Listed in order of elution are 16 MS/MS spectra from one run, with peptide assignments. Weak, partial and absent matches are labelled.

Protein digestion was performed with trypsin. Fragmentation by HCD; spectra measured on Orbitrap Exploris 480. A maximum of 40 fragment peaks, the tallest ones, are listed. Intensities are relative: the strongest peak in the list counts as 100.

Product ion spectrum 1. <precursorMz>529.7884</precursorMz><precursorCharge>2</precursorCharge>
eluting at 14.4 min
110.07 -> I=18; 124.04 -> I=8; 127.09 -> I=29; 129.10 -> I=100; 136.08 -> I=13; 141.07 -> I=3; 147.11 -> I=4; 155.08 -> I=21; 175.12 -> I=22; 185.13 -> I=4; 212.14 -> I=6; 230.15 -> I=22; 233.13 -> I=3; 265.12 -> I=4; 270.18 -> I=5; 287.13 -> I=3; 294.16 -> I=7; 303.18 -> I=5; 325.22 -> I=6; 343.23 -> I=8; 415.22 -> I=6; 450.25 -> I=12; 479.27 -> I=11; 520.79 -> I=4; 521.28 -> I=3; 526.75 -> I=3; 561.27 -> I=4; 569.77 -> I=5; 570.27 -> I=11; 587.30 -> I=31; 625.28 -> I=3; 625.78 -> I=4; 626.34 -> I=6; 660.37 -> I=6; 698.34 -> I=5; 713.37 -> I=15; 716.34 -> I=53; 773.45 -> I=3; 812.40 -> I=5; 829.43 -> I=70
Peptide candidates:
* TKIEHFQR (prob. 0.99)
Ions assigned: 110.07 [H immonium]; 175.12 [y1]; 212.14 [b2-H2O]; 230.15 [b2]; 294.16 [y4(2+)]; 303.18 [y2]; 325.22 [b3-H2O]; 343.23 [b3]; 415.22 [y6(2+)]; 450.25 [y3]; 479.27 [y7(2+)]; 520.79 [parent-H2O(2+)]; 521.28 [parent-NH3(2+)]; 570.27 [y4-NH3]; 587.30 [y4]; 698.34 [y5-H2O]; 716.34 [y5]; 812.40 [y6-NH3]; 829.43 [y6]

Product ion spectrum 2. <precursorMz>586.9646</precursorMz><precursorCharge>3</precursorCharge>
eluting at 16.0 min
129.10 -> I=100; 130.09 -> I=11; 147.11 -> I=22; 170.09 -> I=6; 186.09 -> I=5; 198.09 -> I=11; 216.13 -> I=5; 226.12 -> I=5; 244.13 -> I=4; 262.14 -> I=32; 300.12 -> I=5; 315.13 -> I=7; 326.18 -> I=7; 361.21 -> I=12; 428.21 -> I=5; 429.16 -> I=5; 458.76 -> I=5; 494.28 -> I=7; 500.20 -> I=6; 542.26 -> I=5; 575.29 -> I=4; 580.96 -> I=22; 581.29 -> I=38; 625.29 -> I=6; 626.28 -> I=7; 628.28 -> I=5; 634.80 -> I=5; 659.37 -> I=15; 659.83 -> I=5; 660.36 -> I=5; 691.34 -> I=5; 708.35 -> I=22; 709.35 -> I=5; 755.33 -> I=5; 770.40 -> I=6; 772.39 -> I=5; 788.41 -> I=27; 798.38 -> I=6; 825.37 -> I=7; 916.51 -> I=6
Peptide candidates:
* QSKPSDEAKEGQIVDK (prob. 0.99)
Ions assigned: 129.10 [y1-H2O]; 130.09 [y1-NH3]; 147.11 [y1]; 186.09 [internal-GQ]; 198.09 [b2-H2O]; 216.13 [internal-SK]; 244.13 [y2-H2O]; 262.14 [y2]; 300.12 [internal-PSD]; 315.13 [internal-EGQ]; 326.18 [b3-H2O]; 361.21 [y3]; 428.21 [internal-KPSD]; 429.16 [internal-PSDE]; 458.76 [y8(2+)]; 494.28 [y9(2+)]; 500.20 [internal-PSDEA]; 580.96 [parent-H2O(3+)]; 581.29 [parent-NH3(3+)]; 625.29 [b6-H2O]; 626.28 [b6-NH3]; 634.80 [b12-NH3(2+)]; 659.37 [y6]; 659.83 [y12(2+)]; 691.34 [b13-NH3(2+)]; 708.35 [y13(2+)]; 755.33 [b7-NH3]; 770.40 [y7-H2O]; 788.41 [y7]; 798.38 [b15-NH3(2+)]; 825.37 [b8-H2O]; 916.51 [y8]

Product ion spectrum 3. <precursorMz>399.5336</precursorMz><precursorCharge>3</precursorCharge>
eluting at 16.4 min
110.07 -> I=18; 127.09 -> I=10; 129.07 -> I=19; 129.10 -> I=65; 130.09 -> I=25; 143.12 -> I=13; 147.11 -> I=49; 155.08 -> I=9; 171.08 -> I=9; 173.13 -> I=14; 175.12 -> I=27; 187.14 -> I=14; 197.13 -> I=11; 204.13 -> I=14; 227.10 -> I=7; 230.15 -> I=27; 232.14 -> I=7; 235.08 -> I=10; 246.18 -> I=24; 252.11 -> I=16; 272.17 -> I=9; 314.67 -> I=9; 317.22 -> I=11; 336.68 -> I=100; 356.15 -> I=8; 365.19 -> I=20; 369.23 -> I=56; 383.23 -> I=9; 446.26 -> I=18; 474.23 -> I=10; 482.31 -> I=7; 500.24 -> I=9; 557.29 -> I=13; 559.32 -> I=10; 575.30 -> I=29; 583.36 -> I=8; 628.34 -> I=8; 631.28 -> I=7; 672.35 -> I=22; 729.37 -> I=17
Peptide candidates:
* VNHLDEQDVK (prob. 0.60)
Ions assigned: 110.07 [H immonium]; 129.10 [y1-H2O]; 130.09 [y1-NH3]; 147.11 [y1]; 246.18 [y2]

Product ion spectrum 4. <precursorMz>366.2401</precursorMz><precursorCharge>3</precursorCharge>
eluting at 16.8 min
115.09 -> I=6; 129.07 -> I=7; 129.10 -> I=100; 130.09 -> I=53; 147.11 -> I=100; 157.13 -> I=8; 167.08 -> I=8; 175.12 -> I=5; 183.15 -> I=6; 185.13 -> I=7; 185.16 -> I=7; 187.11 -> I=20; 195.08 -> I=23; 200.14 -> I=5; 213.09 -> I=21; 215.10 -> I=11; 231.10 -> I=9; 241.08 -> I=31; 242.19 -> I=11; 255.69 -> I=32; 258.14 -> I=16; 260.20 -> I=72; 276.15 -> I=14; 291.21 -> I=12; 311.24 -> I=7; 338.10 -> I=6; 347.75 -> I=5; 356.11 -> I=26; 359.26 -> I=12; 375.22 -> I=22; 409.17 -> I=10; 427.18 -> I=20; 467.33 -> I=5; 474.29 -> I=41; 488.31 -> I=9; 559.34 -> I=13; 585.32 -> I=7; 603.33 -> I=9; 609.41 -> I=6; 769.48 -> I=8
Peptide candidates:
* AKKPIAIVEK (prob. 0.99)
Ions assigned: 129.10 [y1-H2O]; 130.09 [y1-NH3]; 147.11 [y1]; 200.14 [b2]; 258.14 [y2-H2O]; 276.15 [y2]; 375.22 [y3]; 467.33 [internal-KKPI]; 488.31 [y4]; 559.34 [y5]; 609.41 [b6]; 769.48 [y7]

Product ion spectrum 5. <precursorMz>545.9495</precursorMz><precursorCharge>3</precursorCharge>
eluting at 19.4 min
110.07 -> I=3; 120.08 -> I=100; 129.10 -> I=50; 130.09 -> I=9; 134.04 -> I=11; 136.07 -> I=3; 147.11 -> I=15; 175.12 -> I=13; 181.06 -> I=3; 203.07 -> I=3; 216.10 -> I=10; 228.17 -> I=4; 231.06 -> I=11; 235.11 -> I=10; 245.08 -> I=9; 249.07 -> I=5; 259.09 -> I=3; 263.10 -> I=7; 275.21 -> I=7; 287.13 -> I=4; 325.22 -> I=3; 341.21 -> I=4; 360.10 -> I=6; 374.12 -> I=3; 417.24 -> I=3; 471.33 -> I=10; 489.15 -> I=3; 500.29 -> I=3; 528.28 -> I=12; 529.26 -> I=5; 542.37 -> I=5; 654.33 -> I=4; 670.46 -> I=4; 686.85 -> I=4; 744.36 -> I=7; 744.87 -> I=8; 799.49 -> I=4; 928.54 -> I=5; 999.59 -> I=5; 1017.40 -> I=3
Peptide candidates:
* SQIFDDQDNKVAKK (prob. 0.90)
Ions assigned: 120.08 [F immonium]; 129.10 [y1-H2O]; 130.09 [y1-NH3]; 147.11 [y1]; 216.10 [b2]; 275.21 [y2]; 654.33 [y11(2+)]

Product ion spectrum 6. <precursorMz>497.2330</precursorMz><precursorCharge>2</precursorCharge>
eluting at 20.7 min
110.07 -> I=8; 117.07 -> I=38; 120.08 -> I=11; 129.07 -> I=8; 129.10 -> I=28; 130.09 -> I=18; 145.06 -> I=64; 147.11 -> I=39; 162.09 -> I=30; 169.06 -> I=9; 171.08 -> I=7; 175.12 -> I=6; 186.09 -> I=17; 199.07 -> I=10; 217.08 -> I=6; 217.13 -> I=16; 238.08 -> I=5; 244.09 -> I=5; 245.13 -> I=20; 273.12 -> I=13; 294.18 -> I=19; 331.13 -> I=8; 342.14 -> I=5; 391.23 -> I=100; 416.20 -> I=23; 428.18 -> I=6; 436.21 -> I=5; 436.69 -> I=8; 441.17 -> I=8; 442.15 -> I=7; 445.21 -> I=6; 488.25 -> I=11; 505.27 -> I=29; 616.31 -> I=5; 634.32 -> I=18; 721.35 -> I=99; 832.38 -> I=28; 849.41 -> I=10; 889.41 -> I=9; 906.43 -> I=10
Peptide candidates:
* SGQSENPFK (prob. 0.99)
Ions assigned: 117.07 [a2]; 120.08 [F immonium]; 129.10 [y1-H2O]; 130.09 [y1-NH3]; 145.06 [b2]; 147.11 [y1]; 186.09 [internal-GQ]; 199.07 [internal-SE-H2O]; 217.08 [internal-SE]; 244.09 [internal-EN]; 245.13 [a3]; 273.12 [b3]; 294.18 [y2]; 331.13 [internal-SEN]; 342.14 [b4-H2O]; 391.23 [y3]; 416.20 [y7-H2O(2+)]; 428.18 [internal-SENP]; 445.21 [y8-NH3(2+)]; 488.25 [y4-NH3]; 505.27 [y4]; 616.31 [y5-H2O]; 634.32 [y5]; 721.35 [y6]; 832.38 [y7-NH3]; 849.41 [y7]; 889.41 [y8-NH3]; 906.43 [y8]

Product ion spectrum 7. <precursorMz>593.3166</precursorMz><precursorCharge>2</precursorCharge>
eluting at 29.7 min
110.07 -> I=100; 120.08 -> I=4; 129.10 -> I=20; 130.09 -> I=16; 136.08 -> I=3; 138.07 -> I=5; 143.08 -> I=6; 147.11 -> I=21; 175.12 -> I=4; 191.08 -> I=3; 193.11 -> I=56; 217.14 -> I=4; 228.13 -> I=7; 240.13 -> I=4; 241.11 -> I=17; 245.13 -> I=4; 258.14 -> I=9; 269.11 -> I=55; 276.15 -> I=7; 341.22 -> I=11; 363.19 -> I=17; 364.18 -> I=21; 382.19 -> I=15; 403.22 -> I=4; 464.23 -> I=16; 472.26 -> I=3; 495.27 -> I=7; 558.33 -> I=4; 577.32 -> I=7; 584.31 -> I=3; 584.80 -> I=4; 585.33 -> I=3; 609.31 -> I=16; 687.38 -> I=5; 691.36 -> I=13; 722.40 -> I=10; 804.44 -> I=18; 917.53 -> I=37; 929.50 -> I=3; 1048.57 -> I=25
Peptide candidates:
* HMIINLTSEK (prob. 0.99)
Ions assigned: 110.07 [H immonium]; 129.10 [y1-H2O]; 130.09 [y1-NH3]; 147.11 [y1]; 217.14 [internal-MI-CO]; 228.13 [internal-IN]; 241.11 [a2]; 245.13 [internal-MI]; 258.14 [y2-H2O]; 269.11 [b2]; 276.15 [y2]; 341.22 [internal-IIN]; 363.19 [y3]; 364.18 [b3-H2O]; 382.19 [b3]; 403.22 [b7-H2O(2+)]; 464.23 [y4]; 472.26 [internal-MIIN]; 495.27 [b4]; 577.32 [y5]; 584.31 [parent-H2O(2+)]; 584.80 [parent-NH3(2+)]; 609.31 [b5]; 691.36 [y6]; 722.40 [b6]; 804.44 [y7]; 917.53 [y8]; 1048.57 [y9]

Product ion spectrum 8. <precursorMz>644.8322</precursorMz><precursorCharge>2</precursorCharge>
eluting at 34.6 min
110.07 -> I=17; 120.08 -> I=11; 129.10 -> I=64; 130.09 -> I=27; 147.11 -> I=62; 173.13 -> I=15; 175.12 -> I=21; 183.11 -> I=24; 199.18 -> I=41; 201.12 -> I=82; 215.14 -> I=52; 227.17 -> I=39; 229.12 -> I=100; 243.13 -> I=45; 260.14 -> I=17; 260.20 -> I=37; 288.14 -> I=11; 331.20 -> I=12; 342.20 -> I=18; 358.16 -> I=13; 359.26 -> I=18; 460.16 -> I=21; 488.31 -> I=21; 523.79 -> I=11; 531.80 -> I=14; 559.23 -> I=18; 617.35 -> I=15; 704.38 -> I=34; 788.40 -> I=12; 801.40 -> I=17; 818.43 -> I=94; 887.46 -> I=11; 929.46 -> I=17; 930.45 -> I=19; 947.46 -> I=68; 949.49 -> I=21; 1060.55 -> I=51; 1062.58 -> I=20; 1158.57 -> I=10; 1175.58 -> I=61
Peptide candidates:
* IDLENSEEVLK (prob. 0.99)
Ions assigned: 129.10 [y1-H2O]; 130.09 [y1-NH3]; 147.11 [y1]; 201.12 [a2]; 215.14 [internal-LE-CO]; 229.12 [b2]; 243.13 [internal-LE]; 260.20 [y2]; 342.20 [b3]; 358.16 [internal-DLE]; 359.26 [y3]; 460.16 [internal-ENSE]; 488.31 [y4]; 617.35 [y5]; 704.38 [y6]; 801.40 [y7-NH3]; 818.43 [y7]; 929.46 [y8-H2O]; 930.45 [y8-NH3]; 947.46 [y8]; 1060.55 [y9]; 1175.58 [y10]

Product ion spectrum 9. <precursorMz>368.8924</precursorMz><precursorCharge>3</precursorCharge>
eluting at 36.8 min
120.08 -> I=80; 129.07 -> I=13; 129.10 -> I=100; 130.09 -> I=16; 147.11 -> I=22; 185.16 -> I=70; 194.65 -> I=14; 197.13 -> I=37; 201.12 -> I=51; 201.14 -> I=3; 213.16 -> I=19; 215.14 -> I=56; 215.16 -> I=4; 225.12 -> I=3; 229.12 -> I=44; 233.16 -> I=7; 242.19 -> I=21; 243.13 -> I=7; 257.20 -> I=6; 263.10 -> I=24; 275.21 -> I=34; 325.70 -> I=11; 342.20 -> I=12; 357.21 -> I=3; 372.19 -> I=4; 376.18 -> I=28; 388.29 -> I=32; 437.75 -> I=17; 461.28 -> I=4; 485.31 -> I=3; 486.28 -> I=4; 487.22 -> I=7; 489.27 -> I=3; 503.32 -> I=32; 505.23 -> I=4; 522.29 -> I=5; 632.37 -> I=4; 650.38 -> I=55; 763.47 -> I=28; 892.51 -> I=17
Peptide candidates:
* IVEIFDLKK (prob. 0.99)
Ions assigned: 120.08 [F immonium]; 129.10 [y1-H2O]; 130.09 [y1-NH3]; 147.11 [y1]; 185.16 [a2]; 194.65 [y3(2+)]; 201.12 [internal-VE-CO]; 213.16 [b2]; 215.14 [internal-EI-CO]; 225.12 [internal-EI-H2O]; 229.12 [internal-VE]; 242.19 [internal-LK]; 243.13 [internal-EI]; 257.20 [y2-H2O]; 263.10 [internal-FD]; 275.21 [y2]; 325.70 [y5(2+)]; 342.20 [b3]; 357.21 [internal-DLK]; 376.18 [internal-IFD]; 388.29 [y3]; 437.75 [y7-H2O(2+)]; 489.27 [internal-VEIF]; 503.32 [y4]; 505.23 [internal-EIFD]; 650.38 [y5]; 763.47 [y6]; 892.51 [y7]

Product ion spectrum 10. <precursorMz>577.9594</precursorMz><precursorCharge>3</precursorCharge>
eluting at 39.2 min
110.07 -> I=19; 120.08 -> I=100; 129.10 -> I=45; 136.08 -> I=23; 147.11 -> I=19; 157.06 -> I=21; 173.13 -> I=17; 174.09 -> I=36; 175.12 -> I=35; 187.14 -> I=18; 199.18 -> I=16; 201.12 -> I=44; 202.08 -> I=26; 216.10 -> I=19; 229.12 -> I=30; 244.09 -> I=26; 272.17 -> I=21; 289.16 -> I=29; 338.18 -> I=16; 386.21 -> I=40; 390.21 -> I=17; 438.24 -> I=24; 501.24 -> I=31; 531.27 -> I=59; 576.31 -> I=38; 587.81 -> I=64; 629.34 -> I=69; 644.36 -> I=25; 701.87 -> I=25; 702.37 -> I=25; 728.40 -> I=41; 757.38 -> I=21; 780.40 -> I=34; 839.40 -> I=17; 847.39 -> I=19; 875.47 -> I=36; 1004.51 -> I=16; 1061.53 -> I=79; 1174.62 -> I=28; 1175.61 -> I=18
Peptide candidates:
* NSQDILGEFVKDNPR (prob. 0.99)
Ions assigned: 120.08 [F immonium]; 174.09 [a2]; 175.12 [y1]; 201.12 [internal-DI-CO]; 202.08 [b2]; 216.10 [internal-SQ]; 229.12 [internal-DI]; 244.09 [internal-QD]; 272.17 [y2]; 386.21 [y3]; 438.24 [y7(2+)]; 501.24 [y4]; 531.27 [y9(2+)]; 587.81 [y10(2+)]; 629.34 [y5]; 644.36 [y11(2+)]; 701.87 [y12(2+)]; 702.37 [y12(2+)+i]; 728.40 [y6]; 757.38 [y13-NH3(2+)]; 875.47 [y7]; 1004.51 [y8]; 1061.53 [y9]; 1174.62 [y10]

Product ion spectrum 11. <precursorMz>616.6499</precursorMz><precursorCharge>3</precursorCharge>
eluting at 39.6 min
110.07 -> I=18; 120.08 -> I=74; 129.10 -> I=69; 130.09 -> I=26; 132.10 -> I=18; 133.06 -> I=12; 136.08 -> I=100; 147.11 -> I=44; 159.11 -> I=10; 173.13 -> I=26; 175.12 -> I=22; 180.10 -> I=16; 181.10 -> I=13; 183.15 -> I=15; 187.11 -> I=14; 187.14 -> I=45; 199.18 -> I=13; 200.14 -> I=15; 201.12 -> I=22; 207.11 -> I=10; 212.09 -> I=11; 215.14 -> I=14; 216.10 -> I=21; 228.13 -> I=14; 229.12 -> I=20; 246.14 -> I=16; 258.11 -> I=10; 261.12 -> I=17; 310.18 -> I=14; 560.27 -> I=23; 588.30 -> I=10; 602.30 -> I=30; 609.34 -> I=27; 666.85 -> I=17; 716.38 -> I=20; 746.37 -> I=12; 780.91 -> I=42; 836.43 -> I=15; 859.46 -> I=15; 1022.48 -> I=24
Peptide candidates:
* LM[Oxidation]VKEEISQEATNINI (prob. 0.90)
Ions assigned: 132.10 [y1]; 228.13 [y2-H2O]; 229.12 [y2-NH3]; 246.14 [y2]; 261.12 [b2]; 602.30 [b10(2+)]; 746.37 [b6]; 859.46 [b7]

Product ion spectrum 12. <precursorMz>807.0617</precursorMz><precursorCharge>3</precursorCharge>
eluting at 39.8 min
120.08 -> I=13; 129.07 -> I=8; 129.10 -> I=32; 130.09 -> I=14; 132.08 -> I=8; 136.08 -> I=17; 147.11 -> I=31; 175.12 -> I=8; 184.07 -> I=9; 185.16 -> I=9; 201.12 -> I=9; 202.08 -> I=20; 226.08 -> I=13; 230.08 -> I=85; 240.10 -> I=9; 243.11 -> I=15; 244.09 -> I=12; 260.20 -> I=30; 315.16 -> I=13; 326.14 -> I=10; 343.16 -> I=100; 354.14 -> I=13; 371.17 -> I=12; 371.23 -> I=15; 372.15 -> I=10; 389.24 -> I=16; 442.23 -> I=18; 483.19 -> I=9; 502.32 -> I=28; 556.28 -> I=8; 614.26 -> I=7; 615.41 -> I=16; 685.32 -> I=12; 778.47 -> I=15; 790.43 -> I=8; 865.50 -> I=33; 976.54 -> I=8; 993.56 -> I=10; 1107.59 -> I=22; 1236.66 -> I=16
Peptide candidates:
* NDIVNEQNQQENQSYILELK (prob. 0.99)
Ions assigned: 129.10 [y1-H2O]; 130.09 [y1-NH3]; 136.08 [Y immonium]; 147.11 [y1]; 202.08 [a2]; 226.08 [internal-NE-H2O]; 230.08 [b2]; 243.11 [internal-QN]; 244.09 [internal-NE]; 260.20 [y2]; 315.16 [a3]; 326.14 [b3-NH3]; 343.16 [b3]; 354.14 [internal-NEQ-H2O]; 371.17 [internal-QNQ]; 371.23 [y3-H2O]; 372.15 [internal-NEQ]; 389.24 [y3]; 442.23 [b4]; 502.32 [y4]; 556.28 [b5]; 615.41 [y5]; 685.32 [b6]; 778.47 [y6]; 865.50 [y7]; 976.54 [y8-NH3]; 993.56 [y8]; 1107.59 [y9]; 1236.66 [y10]

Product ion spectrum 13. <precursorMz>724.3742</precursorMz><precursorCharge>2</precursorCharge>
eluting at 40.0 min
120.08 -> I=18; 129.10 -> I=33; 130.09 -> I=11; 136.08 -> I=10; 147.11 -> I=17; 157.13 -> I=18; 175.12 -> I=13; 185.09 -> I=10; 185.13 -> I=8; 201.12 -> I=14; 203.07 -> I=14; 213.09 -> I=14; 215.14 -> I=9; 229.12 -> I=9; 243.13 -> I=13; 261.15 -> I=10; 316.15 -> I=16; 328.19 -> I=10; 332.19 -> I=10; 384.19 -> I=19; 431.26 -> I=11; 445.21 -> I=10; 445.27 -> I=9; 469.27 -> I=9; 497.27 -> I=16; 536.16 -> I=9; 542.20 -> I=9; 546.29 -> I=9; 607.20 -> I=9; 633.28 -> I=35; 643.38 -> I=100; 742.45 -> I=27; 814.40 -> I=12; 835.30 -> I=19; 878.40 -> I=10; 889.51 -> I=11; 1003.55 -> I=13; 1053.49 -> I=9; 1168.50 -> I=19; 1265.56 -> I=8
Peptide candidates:
* SDLENFVPTANIK (prob. 0.99)
Ions assigned: 120.08 [F immonium]; 129.10 [y1-H2O]; 130.09 [y1-NH3]; 147.11 [y1]; 203.07 [b2]; 316.15 [b3]; 384.19 [internal-PTAN]; 497.27 [internal-PTANI]; 542.20 [b5-NH3]; 643.38 [y6]; 742.45 [y7]; 889.51 [y8]; 1003.55 [y9]

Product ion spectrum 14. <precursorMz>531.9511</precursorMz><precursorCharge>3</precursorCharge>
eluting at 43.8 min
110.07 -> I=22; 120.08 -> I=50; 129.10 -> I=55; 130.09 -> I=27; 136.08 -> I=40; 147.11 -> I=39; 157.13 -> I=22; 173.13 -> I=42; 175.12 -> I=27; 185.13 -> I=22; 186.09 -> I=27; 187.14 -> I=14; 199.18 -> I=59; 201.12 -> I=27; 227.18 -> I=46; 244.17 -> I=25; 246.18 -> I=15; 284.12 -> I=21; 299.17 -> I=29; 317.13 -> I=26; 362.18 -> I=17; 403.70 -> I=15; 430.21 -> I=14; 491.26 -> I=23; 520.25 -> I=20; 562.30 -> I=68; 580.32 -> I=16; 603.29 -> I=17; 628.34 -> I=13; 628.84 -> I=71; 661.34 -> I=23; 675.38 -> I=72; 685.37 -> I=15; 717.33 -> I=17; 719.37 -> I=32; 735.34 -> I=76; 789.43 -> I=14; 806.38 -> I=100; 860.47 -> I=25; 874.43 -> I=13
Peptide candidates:
* [Gln->pyro-Glu]-QLHGTTNALIANMVK (prob. 0.99)
Ions assigned: 110.07 [H immonium]; 129.10 [y1-H2O]; 130.09 [y1-NH3]; 147.11 [y1]; 157.13 [internal-AL-CO]; 185.13 [internal-AL]; 186.09 [internal-NA]; 199.18 [internal-LI-CO]; 227.18 [internal-LI]; 246.18 [y2]; 299.17 [internal-NAL]; 317.13 [internal-ANM]; 362.18 [b3]; 403.70 [b8(2+)]; 430.21 [internal-IANM]; 491.26 [y4]; 520.25 [b5]; 562.30 [y5]; 603.29 [b6-H2O]; 675.38 [y6]; 685.37 [y13(2+)]; 717.33 [b7-H2O]; 735.34 [b7]; 806.38 [b8]

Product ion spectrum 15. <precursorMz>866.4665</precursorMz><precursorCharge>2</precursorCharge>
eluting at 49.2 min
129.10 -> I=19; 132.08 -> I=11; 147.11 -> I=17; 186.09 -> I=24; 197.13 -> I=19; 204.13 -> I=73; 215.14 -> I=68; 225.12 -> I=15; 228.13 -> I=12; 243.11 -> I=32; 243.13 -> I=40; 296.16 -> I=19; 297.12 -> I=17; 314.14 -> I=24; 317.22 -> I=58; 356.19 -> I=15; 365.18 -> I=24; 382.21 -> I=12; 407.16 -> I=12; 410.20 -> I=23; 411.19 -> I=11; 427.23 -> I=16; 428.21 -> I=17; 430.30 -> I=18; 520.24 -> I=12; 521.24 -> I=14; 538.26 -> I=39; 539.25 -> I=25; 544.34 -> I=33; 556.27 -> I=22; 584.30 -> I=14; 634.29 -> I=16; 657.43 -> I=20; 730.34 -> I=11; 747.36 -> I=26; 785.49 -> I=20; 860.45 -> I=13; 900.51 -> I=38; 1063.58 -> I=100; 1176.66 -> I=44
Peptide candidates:
* ELANQIYDQLNILGK (prob. 0.99)
Ions assigned: 129.10 [y1-H2O]; 147.11 [y1]; 186.09 [internal-AN]; 204.13 [y2]; 215.14 [a2]; 225.12 [b2-H2O]; 228.13 [internal-LN]; 243.11 [internal-NQ]; 243.13 [b2]; 296.16 [b3-H2O]; 317.22 [y3]; 356.19 [internal-NQI]; 407.16 [internal-YDQ]; 410.20 [b4-H2O]; 411.19 [b4-NH3]; 427.23 [internal-LANQ]; 428.21 [b4]; 430.30 [y4]; 520.24 [internal-QIYD]; 538.26 [b5-H2O]; 539.25 [b5-NH3]; 544.34 [y5]; 556.27 [b5]; 657.43 [y6]; 785.49 [y7]; 900.51 [y8]; 1063.58 [y9]; 1176.66 [y10]

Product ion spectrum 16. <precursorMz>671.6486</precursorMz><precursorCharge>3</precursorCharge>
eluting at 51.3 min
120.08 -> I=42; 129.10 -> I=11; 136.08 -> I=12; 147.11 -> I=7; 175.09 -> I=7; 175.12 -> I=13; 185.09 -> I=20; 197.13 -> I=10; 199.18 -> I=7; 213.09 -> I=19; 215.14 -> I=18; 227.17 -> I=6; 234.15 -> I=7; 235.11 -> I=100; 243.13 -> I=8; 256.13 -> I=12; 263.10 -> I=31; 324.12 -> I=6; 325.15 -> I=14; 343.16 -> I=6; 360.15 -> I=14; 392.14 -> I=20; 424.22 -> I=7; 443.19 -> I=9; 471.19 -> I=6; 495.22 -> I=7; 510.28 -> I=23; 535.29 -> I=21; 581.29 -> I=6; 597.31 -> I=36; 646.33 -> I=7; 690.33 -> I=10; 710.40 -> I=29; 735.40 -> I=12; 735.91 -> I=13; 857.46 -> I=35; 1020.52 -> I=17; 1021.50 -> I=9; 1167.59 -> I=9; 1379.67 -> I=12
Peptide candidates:
* DFEIEPDFYFLSPTHR (prob. 0.99)
Ions assigned: 120.08 [F immonium]; 136.08 [Y immonium]; 175.12 [y1]; 185.09 [internal-SP]; 213.09 [internal-PD]; 215.14 [internal-EI-CO]; 235.11 [a2]; 243.13 [internal-EI]; 263.10 [b2]; 360.15 [internal-PDF]; 392.14 [b3]; 424.22 [internal-YFL]; 510.28 [y4]; 597.31 [y5]; 690.33 [y11(2+)]; 710.40 [y6]; 857.46 [y7]; 1020.52 [y8]; 1167.59 [y9]; 1379.67 [y11]